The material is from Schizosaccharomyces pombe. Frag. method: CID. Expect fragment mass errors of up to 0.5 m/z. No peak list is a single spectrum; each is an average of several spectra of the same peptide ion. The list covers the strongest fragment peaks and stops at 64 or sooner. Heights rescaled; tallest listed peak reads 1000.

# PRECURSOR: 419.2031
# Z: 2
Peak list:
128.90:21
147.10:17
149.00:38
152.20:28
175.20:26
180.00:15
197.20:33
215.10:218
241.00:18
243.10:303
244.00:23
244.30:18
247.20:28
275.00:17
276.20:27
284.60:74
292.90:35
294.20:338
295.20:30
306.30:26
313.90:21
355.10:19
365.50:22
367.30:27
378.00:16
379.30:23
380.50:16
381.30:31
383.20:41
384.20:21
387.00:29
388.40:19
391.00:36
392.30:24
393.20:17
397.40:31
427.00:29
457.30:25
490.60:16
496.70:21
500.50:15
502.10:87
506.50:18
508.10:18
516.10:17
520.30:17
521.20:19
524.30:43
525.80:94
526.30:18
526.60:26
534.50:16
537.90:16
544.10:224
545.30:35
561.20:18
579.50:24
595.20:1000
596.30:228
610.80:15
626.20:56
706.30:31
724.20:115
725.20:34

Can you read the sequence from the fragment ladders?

Charge 2+ and m/z 419.2031 put the neutral mass of the precursor at 836.392 Da.

y series read C-terminus first; origin at water plus a proton (19.018):
y2 294.20: +275.18 = a gap consistent with F + K/Q, or K/Q + M(+15.99)
y4 524.30: +230.10 = a gap consistent with D + D, or E + T, or M + V
y5 595.20: +70.90 = A
y6 724.20: +129.00 = E
From the last y ion up to MH+: 113.20 = L/I

b series, reading in from the N-terminus, initial value a proton (1.007):
b2 243.10: +242.09 = a gap consistent with E + L/I, or K/Q + N
b ion 544.10: +301.00 = a gap consistent with D + W
Gap from the last b ion to MH+ - H2O: 275.29 = a gap consistent with F + K/Q, or K/Q + M(+15.99)

Sequence with mass gaps: LEA[230.10 Da][275.18 Da]. Leu and Ile weigh the same, so both are written L.

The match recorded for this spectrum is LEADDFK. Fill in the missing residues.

230.10 = DD (calculated 230.054)
275.18 = FK (calculated 275.163)
Total: 836.392 Da calculated, 836.392 Da from the precursor.

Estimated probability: 0.98
Fragment ions: y5 at 595.20, y2 at 294.20, b2 at 243.10, y5 M+1 at 596.30, b5 at 544.10, a2 at 215.10, y6 at 724.20, y4 at 524.30, y6 M+1 at 725.20, y6-H2O at 706.30, y2-H2O at 276.20